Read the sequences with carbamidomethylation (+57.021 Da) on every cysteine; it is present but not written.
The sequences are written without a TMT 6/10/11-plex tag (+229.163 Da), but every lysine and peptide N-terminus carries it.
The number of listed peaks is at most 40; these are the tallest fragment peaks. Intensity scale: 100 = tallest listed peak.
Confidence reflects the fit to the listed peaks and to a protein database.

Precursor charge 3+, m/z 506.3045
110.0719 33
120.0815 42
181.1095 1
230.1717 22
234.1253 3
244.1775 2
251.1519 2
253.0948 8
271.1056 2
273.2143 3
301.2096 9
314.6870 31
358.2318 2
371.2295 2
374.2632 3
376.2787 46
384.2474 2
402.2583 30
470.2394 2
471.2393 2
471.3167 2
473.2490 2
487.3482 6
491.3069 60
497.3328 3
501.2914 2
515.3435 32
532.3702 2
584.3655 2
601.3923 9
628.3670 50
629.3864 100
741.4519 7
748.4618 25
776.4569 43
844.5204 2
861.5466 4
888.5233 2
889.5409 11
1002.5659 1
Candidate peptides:
#1 ATINFLHDK (0.99)
Matched intensity: 96%
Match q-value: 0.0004
Protein: DinB-like domain-containing protein (Dhaf_2401, B8FTJ5)
Protein positions: 103-111
Organism: Desulfitobacterium hafniense
Residues the ladder does not order: none
Peak identities: 110.0719 [imm(H)]; 120.0815 [imm(F)]; 230.1717 [intact tag]; 251.1519 [int. LH]; 253.0948 [int. HD]; 273.2143 [a1]; 301.2096 [b1]; 314.6870 [y3++]; 371.2295 [y4++]; 374.2632 [a2]; 376.2787 [y1]; 384.2474 [b2-H2O]; 402.2583 [b2]; 487.3482 [a3]; 491.3069 [y2]; 497.3328 [b3-H2O]; 515.3435 [b3]; 601.3923 [a4]; 628.3670 [y3]; 629.3864 [b4]; 741.4519 [y4]; 748.4618 [a5]; 776.4569 [b5]; 861.5466 [a6]; 888.5233 [y5]; 889.5409 [b6]; 1002.5659 [y6]

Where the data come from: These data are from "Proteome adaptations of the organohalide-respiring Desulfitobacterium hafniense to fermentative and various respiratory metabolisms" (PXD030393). The sample under study is from Desulfitobacterium hafniense DCB-2. Recorded for this sample: strain: DCB-2; material: cells; extract: OFF-Gel peptide fraction; fraction: 09. enzyme=trypsin. Data were collected with HCD fragmentation on Orbitrap Fusion Lumos.